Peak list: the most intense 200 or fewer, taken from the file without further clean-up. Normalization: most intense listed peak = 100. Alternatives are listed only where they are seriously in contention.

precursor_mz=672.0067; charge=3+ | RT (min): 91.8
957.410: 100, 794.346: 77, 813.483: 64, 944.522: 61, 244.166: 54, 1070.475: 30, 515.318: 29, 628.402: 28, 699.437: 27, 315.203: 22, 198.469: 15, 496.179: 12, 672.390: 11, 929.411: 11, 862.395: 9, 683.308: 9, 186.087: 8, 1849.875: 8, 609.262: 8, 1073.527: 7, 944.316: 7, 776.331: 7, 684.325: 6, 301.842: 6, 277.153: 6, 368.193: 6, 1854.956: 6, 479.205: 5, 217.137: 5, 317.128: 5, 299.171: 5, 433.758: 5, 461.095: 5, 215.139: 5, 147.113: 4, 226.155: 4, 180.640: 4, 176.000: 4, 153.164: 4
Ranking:
#1 DGN[+0.9840]HALGQYLMNALSLAPK - good
Molecular formula: C88H140N24O28S
Matched intensity: 79%
Bonds covered: 12 of 18
Source protein: Eukaryotic translation initiation factor 3 subunit F (SMACR_02708, A0A8S9A052)
Location: 249-267
Neutral mass: 2012.998 Da
Peak identities: 147.113 = y_1; 186.087 = internal-GQ; 226.155 = y_2-H2O; 244.166 = y_2; 277.153 = internal-YL; 299.171 = internal-LGQ; 315.203 = y_3; 317.128 = internal-MNA; 479.205 = b_9++; 496.179 = b_5; 515.318 = y_5; 609.262 = b_6; 628.402 = y_6; 699.437 = y_7; 776.331 = b_8-H2O; 794.346 = b_8; 813.483 = y_8; 929.411 = a_9; 944.522 = y_9; 957.410 = b_9; 1849.875 = b_18-H2O

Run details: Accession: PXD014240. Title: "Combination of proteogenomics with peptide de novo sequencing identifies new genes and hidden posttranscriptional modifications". The analysed material came from Sordaria macrospora. Sample conditions: strain: R19027 (wild type); genotype: wild type; genome: PRJNA391581; material: mycelium; time: 7 days; medium: BMM liquid medium; method: trypsin digestion, pH 8. enzyme=trypsin.